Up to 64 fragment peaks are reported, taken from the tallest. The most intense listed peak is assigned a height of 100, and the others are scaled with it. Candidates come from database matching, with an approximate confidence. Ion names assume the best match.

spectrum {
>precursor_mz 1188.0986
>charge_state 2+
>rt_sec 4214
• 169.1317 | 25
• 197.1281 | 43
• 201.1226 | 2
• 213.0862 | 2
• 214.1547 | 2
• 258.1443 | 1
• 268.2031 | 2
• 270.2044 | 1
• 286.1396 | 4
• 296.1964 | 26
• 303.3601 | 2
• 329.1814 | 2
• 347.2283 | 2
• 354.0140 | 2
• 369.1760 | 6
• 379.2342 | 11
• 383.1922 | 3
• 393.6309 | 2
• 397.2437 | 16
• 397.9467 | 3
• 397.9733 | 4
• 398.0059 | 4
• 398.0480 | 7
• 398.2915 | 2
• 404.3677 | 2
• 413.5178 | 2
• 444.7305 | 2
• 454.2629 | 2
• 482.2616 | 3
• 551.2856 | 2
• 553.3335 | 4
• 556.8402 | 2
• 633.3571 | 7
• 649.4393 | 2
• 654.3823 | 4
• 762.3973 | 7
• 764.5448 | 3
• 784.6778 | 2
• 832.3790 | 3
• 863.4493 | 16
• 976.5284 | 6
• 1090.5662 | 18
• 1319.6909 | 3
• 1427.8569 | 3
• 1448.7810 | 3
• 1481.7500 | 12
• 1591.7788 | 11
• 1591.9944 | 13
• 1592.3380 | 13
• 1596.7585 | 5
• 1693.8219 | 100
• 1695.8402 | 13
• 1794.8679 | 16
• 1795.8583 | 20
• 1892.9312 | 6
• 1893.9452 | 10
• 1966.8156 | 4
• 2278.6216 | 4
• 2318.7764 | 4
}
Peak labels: 347.2283 y3; 633.3571 y6; 762.3973 y7; 863.4493 y8; 976.5284 y9; 1090.5662 y10; 1481.7500 y13; 1596.7585 y14; 1693.8219 y15; 1794.8679 y16; 1893.9452 y17; 286.1396 b3; 383.1922 b4; 482.2616 b5; 258.1443 a3; 454.2629 a5; 169.1317 internal PV-28; 197.1281 internal PV; 201.1226 internal VT; 213.0862 internal PD; 296.1964 internal PVV; 329.1814 internal NLT; 397.2437 internal PVVT; 1795.8583 y16 M+1
Sequences that fit:
1. DGIPVVTPDYEVNLTENTASLK (confidence 0.99)
Formula: C104H167N25O38
Monoisotopic mass: 2374.1904 Da
Precursor mass error: -3.3 ppm
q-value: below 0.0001
Measured neutral mass: 2374.183 Da
Order not fixed by the main ion series: D1-I3, Y10-V12, N17-A19, S20-K22

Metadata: organism=Schistosoma mansoni. Sample details: material: esophageal fragment of adult worm; time: adult, 45 days after mouse infection. Proteolytic enzyme: trypsin. Acquired on Q Exactive HF.